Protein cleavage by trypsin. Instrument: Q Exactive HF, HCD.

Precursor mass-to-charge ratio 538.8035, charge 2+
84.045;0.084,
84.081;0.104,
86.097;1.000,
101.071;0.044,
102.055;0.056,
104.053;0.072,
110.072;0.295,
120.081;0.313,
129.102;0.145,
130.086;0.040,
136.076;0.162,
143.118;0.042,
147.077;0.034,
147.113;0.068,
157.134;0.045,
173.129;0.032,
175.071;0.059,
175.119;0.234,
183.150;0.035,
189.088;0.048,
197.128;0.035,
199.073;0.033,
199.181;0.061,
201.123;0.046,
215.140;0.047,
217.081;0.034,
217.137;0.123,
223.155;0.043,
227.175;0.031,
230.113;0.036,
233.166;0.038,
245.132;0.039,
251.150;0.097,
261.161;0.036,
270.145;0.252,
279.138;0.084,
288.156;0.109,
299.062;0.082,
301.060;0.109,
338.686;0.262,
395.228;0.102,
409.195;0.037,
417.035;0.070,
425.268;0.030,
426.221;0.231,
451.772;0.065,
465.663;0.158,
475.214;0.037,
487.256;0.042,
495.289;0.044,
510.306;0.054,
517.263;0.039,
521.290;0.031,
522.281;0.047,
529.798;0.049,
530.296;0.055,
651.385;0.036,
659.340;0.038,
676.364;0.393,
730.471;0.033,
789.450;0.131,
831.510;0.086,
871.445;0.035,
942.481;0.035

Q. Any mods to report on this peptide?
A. No, there is none to report.

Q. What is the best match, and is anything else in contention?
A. {"SSLLHLHNR": 0.99}

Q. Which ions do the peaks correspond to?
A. {"y1+": 175.119, "y3+": 426.221, "y5+": 676.364, "y5++": 338.686, "y6+": 789.450, "y6++": 395.228, "y7++": 451.772, "y8++": 495.289, "b2+": 175.071, "b3+": 288.156, "b6+": 651.385, "y3-NH3+": 409.195, "y4-NH3+": 522.281, "y5-NH3+": 659.340, "b3-H2O+": 270.145, "a2+": 147.077, "parent-H2O++": 529.798, "parent-NH3++": 530.296, "int(SL-CO)": 173.129, "int(LL-CO)": 199.181, "int(SL)": 201.123, "int(LH-CO)": 223.155, "int(LL)": 227.175, "int(LH)": 251.150, "Imm-L/I": 86.097, "Imm-H": 110.072}